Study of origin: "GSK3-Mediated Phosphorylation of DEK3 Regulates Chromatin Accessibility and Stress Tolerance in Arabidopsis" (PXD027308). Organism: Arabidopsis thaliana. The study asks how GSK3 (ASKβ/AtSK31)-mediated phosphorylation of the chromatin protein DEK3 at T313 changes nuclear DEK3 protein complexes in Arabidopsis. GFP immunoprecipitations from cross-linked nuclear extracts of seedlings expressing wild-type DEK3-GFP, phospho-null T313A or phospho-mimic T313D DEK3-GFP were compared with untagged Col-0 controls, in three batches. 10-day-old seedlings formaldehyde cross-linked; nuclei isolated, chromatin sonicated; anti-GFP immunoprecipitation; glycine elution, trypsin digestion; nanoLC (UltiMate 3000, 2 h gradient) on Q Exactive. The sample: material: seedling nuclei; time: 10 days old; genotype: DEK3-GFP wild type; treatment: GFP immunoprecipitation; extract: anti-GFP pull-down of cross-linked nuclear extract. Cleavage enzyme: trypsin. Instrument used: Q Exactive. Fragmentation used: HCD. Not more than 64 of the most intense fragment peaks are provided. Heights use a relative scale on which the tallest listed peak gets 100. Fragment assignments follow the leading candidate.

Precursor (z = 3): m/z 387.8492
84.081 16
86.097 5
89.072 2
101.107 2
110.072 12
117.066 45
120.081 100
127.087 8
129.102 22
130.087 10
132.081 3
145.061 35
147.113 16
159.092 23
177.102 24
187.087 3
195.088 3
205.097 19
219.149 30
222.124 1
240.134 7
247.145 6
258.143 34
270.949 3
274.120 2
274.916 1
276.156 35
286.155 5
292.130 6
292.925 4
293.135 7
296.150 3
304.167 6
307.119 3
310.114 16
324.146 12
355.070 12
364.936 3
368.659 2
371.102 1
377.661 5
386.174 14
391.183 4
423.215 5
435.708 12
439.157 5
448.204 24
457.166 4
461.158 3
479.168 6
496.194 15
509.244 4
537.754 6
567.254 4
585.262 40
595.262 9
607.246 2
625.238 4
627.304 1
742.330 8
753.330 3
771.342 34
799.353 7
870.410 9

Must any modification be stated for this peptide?
Negative.

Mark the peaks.
147.11 is y1 +K | 276.16 is y2 +E | 391.18 is y3 +D | 448.20 is y4 +G | 585.26 is y5 +H | 293.14 is y5 2+ | 386.17 is y6 2+ +W | 870.41 is y7 +V | 435.71 is y7 2+ | 509.24 is y8 2+ +F | 537.75 is y9 2+ +G | 145.06 is b2 +SG | 292.13 is b3 +F | 129.10 is y1-H2O | 130.09 is y1-NH3 | 258.14 is y2-H2O | 187.09 is y3-H2O 2+ | 567.25 is y5-H2O | 753.33 is y6-H2O | 377.66 is y6-NH3 2+ | 274.12 is b3-H2O | 117.07 is a2 | 177.10 is GF-CO internal | 195.09 is HG internal | 205.10 is GF internal | 219.15 is FV-CO internal | 247.15 is FV internal | 286.16 is VW internal | 296.15 is WH-CO internal | 304.17 is GFV internal | 310.11 is HGD internal | 324.15 is WH internal | 423.22 is VWH internal | 439.16 is HGDE internal | 496.19 is WHGD internal | 84.08 is imm K-NH3 | 101.11 is imm K | 110.07 is imm H | 120.08 is imm F | 159.09 is imm W

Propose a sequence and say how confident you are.
SGFVWHGDEK, 99%

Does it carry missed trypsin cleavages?
No missed sites.

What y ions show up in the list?
y1, y2, y3, y4, y5, y6, y7, y8 and y9.